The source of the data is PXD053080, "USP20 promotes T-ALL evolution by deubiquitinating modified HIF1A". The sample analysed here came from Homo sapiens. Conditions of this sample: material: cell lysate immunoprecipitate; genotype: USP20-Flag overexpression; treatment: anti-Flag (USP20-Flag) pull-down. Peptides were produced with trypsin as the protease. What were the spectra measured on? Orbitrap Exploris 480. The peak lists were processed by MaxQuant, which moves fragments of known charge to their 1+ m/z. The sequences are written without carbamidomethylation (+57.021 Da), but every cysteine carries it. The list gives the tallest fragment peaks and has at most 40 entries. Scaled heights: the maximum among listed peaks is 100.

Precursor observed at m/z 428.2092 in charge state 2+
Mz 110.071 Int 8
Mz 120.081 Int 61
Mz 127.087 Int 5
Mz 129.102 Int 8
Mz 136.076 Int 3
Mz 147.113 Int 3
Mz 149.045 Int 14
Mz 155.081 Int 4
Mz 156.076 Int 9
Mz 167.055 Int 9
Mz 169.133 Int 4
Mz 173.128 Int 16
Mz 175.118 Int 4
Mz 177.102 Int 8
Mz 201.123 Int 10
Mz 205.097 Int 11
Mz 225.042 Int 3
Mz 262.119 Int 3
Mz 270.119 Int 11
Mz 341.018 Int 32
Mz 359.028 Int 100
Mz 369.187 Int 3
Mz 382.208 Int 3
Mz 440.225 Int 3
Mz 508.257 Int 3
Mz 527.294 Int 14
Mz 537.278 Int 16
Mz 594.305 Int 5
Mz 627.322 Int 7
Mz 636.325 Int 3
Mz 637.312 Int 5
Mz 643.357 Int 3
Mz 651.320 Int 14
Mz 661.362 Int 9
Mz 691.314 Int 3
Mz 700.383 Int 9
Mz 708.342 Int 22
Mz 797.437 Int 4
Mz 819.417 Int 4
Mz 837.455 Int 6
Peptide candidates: {"FGGGPAVNH": 0.99}
Chemical formula: C38H54N12O11
Calculated monoisotopic mass: 854.4035 Da
Precursor error: +0.4 ppm
Matched intensity: 39%
Bonds covered: 8 of 8
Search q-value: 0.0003
Neutral mass: 854.404 Da
Peptide ends: one end was not made by the enzyme
Peak labels:
imm. F 120.081
y8 708.342
y5 537.278
y7 651.320
b2 205.097
y2 270.119
y1 156.076
imm. H 110.071
a2 177.102
y6 594.305
int PAVN 382.208
y4 440.225
y3 369.187
y8-NH3 691.314
b3 262.119